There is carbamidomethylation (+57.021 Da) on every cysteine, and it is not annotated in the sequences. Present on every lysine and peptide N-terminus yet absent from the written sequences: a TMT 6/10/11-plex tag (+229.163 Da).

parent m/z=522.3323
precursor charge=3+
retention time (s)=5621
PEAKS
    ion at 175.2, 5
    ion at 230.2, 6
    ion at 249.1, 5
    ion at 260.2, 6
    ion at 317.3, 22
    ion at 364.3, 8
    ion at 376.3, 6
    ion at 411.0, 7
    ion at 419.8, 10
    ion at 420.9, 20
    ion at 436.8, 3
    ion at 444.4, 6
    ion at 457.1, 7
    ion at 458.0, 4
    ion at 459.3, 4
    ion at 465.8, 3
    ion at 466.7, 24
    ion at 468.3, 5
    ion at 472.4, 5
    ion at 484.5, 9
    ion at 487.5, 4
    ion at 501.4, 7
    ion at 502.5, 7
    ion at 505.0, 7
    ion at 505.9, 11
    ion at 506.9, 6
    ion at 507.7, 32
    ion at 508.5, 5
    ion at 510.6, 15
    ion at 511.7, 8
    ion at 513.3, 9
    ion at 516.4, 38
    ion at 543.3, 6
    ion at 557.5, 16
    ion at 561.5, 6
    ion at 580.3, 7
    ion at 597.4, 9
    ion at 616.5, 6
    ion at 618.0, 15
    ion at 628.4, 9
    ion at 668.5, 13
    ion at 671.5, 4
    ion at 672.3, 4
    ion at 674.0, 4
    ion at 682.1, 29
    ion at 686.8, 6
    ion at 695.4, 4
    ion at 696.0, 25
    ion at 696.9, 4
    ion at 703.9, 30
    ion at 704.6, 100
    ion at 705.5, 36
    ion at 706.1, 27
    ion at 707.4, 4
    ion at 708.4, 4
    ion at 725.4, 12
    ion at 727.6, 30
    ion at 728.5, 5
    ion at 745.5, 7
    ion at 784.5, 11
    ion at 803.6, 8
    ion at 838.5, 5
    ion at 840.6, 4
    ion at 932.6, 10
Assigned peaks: 175.2 [y1+ +R]; 317.3 [y3++ +TK]; 505.0 [y6++ +FVE]; 561.5 [y7++ +I]; 618.0 [y8++ +I]; 444.4 [b2+ +TI]; 557.5 [b3+ +I]; 704.6 [b4+ +F]; 803.6 [b5+ +V]; 932.6 [b6+ +E]; 466.7 [b6++]; 696.0 [b8++ +TK]; 616.5 [y3-NH3+]; 516.4 [parent-H2O+++]; 705.5 [b4+ iso1]
Top hit: TIIFVETKR [0.99]
PTMs: only the fixed ones
Monoisotopic mass: 1563.9754 Da
Mass error: -0.2 ppm
Species: Homo sapiens

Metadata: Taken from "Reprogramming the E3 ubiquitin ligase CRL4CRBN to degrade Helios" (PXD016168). The sample was prepared from Homo sapiens. Experimental condition: run type: fraction series; strain: Jurkat; material: cells; health: T-cell acute lymphoblastic leukemia cell line; time: 4 hours; tmt channels: vehicle (DMSO) x3, ALV1 1 µM, ALV2 1 µM; fraction: 21. Proteolytic enzyme: trypsin. Acquisition details: instrument Orbitrap Fusion Lumos, fragmentation CID. Low-resolution MS/MS; allow 0.5 m/z on fragment masses.